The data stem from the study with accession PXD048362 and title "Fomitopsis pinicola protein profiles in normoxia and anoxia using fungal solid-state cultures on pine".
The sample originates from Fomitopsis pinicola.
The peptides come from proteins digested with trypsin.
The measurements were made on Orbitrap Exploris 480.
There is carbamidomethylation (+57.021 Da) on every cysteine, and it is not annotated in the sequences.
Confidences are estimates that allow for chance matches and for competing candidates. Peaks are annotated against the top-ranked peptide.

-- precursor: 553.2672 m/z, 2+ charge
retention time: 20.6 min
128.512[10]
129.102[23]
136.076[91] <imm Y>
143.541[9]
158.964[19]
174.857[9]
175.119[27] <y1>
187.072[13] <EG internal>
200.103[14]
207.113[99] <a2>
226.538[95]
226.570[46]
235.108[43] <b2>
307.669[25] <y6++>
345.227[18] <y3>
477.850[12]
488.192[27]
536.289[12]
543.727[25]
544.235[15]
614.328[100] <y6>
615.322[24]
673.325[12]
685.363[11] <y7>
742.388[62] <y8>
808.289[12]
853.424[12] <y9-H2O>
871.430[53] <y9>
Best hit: AYEGAPGDVAR
Confidence: confident, 99%
Theoretical neutral mass: 1104.5200 Da
Precursor mass error: -0.1 ppm
Share of listed intensity explained: 60%
Observed mass: 1104.520 Da